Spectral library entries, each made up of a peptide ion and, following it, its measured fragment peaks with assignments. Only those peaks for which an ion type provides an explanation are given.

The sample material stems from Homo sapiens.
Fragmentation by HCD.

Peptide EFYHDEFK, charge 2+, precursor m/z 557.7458
110.072 41 imm H
120.081 53 imm F
129.102 62 y1-H2O
130.086 36 y1-NH3
136.076 70 imm Y
147.113 44 y1
249.123 100 a2
253.092 31 HD internal
259.106 9 b2-H2O
277.119 9 b2
294.181 59 y2
301.129 27 YH internal
338.159 12 y5(2+)
382.136 25 HDE internal
405.215 12 y3-H2O
416.160 12 YHD internal
419.690 29 y6(2+)
423.225 8 y3
493.227 10 y7(2+)
538.247 46 y4
545.196 22 YHDE internal
548.740 84 precursor-H2O(2+)
549.230 46 precursor-NH3(2+)
674.255 38 b5-H2O
675.319 67 y5
692.270 24 b5
803.296 60 b6-H2O
821.308 20 b6
838.378 64 y6
Certainty: 0.99

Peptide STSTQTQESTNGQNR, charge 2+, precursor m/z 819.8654
189.087 22 b2
359.156 27 b4-H2O
474.241 38 y4
588.282 26 y5
689.334 38 y6
776.365 83 y7
811.358 25 precursor-NH3(2+)
905.397 87 y8
1033.462 76 y9
1134.508 100 y10
Certainty: 0.99

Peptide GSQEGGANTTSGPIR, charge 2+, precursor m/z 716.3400
175.118 22 y1
216.099 4 SQ internal
255.109 10 b3-H2O
258.108 7 QE internal
273.119 8 b3
343.158 9 TSGP internal
402.162 6 b4
442.279 10 y4
529.307 27 y5
630.356 19 y6
635.312 19 y13-H2O(2+)
731.403 25 y7
845.446 44 y8
916.480 20 y9
973.503 35 y10
1030.527 100 y11
1159.572 38 y12
Certainty: 0.90

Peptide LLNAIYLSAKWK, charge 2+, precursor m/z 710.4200
129.102 26 y1-H2O
136.076 15 imm Y
147.113 8 y1
158.092 12 NA-CO internal
186.087 22 NA internal
199.181 84 a2
200.139 8 AK internal
227.175 45 b2
228.134 12 LN internal
299.172 47 LNA internal
333.192 22 y2
341.219 42 b3
384.261 12 a4
395.229 8 b4-NH3
412.255 42 b4
461.285 14 y3
462.234 8 NAIY internal
532.323 12 y4
597.341 13 y10(2+)
619.354 30 y5
732.440 30 y6
895.503 100 y7
1008.589 40 y8
1079.624 20 y9
1193.668 48 y10
Certainty: 0.99